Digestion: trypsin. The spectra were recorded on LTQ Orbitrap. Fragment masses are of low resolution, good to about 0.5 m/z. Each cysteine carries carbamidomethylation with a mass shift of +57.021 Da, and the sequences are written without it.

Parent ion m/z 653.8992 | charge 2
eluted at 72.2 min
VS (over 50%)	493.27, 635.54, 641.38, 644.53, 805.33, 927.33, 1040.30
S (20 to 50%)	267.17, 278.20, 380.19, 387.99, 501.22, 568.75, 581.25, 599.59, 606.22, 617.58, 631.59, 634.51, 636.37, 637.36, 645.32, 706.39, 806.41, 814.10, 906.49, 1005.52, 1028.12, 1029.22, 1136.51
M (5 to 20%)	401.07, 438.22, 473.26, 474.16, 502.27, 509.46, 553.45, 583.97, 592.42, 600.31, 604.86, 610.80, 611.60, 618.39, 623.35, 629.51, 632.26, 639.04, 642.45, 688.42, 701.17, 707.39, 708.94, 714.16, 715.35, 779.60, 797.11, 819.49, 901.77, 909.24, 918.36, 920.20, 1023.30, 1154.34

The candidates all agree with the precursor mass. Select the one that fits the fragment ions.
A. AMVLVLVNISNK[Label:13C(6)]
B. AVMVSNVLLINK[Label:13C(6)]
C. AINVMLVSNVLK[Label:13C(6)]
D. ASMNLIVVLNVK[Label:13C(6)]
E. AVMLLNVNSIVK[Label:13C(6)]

Result: B, AVMVSNVLLINK[Label:13C(6)].

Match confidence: near certain, 99%
Assigned peaks:
m/z 267.17: y2
m/z 380.19: y3
m/z 401.07: b4
m/z 493.27: y4
m/z 568.75: y10++
m/z 606.22: y5
m/z 644.53: precursor-H2O++
m/z 688.42: y6-NH3
m/z 701.17: b7
m/z 819.49: y7
m/z 906.49: y8
m/z 927.33: b9
m/z 1005.52: y9
m/z 1040.30: b10
m/z 1136.51: y10
m/z 1154.34: b11